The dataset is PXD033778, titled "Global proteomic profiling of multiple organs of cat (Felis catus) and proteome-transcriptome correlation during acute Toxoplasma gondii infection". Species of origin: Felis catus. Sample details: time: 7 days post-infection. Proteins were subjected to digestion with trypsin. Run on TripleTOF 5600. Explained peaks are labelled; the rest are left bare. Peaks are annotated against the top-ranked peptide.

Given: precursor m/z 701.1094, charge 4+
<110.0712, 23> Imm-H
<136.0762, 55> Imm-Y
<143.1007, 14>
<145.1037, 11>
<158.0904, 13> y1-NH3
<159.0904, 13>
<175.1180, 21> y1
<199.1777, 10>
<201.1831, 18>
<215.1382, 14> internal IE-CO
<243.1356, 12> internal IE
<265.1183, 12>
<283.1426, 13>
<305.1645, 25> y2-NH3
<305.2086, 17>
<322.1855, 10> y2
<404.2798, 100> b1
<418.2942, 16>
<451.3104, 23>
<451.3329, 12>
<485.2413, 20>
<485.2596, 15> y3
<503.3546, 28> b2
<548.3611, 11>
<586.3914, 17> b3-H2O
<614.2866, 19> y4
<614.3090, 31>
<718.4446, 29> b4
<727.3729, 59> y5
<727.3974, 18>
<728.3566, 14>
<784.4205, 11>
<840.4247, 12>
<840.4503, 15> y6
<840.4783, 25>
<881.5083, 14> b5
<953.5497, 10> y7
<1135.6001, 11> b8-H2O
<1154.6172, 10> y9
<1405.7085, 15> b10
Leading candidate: (itraq8)-VVTNYNSAHDQNSNLLIEYFR - high
Mods: an iTRAQ 8-plex tag on the N-terminus
Molecular formula: C117[13C]7H189N34[15N]O39
Theoretical neutral mass: 2800.4087 Da
Precursor error: -0.1 ppm
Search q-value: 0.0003
Protein match: Protein-glutamine gamma-glutamyltransferase 2 (TGM2, A0ABI7XYT1)
Position in protein: 386-406
Species: Felis catus
Observed mass: 2800.408 Da
Residues the ladder does not order: T3-N4, N6-D10, Q11-N12, S13-N14